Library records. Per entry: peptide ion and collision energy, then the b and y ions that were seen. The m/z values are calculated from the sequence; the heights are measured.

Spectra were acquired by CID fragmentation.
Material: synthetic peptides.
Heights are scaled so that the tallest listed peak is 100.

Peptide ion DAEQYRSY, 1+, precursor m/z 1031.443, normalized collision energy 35
444.173 1 b(4)
588.278 2 y(4)
607.236 2 b(5)
716.336 22 y(5)
763.337 10 b(6)
845.379 5 y(6)
850.369 5 b(7)
916.416 100 y(7)

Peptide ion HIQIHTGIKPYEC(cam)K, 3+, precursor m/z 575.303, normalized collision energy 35
218.597 1 y(3)^2
246.650 2 b(4)^2
251.150 33 b(2)
307.143 47 y(2)
315.180 8 b(5)^2
348.655 5 y(5)^2
365.703 10 b(6)^2
379.209 7 b(3)
394.214 28 b(7)^2
412.702 7 y(6)^2
436.186 17 y(3)
450.756 24 b(8)^2
469.244 3 y(7)^2
492.293 17 b(4)
497.755 11 y(8)^2
514.804 35 b(9)^2
548.279 35 y(9)^2
563.330 57 b(10)^2
599.249 11 y(4)
616.808 17 y(10)^2
629.352 19 b(5)
644.862 7 b(11)^2
673.350 19 y(11)^2
696.302 70 y(5)
709.383 88 b(12)^2
730.399 10 b(6)
737.380 100 y(12)^2
787.421 40 b(7)
789.398 28 b(13)^2
793.922 61 y(13)^2
824.397 12 y(6)
900.505 18 b(8)
937.481 6 y(7)
994.503 11 y(8)
1028.600 3 b(9)
1095.550 6 y(9)

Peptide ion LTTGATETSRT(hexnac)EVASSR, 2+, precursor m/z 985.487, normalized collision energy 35
349.183 10 y(3)
420.220 12 y(4)
444.245 6 b(5)
509.762 5 b(10)^2
519.289 85 y(5)
598.299 3 y(9)^2
648.331 12 y(6)
648.823 69 y(10)^2
674.336 1 b(7)
713.344 11 y(11)^2
763.868 10 y(12)^2
775.383 2 b(8)
799.387 8 y(13)^2
811.399 3 b(14)^2
827.898 28 y(14)^2
854.915 11 b(15)^2
862.415 100 b(9)
878.421 23 y(15)^2
898.431 5 b(16)^2
928.945 13 y(16)^2
952.458 14 y(7)
1018.516 17 b(10)
1195.591 2 y(9)
1296.639 10 y(10)
1322.643 9 b(11)
1451.686 77 b(12)
1526.729 2 y(12)
1550.754 8 b(13)
1621.792 9 b(14)
1708.824 5 b(15)
1755.836 2 y(15)
1795.856 9 b(16)

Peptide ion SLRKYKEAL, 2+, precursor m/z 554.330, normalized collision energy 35
201.123 3 b(2)
203.139 3 y(2)
332.182 1 y(3)
357.224 6 b(3)
388.742 19 b(6)^2
453.264 25 b(7)^2
454.272 7 y(7)^2
460.277 6 y(4)
485.319 6 b(4)
488.782 100 b(8)^2
510.814 2 y(8)^2
623.340 1 y(5)
648.383 7 b(5)
751.435 4 y(6)
776.478 26 b(6)
905.520 7 b(7)
907.536 1 y(7)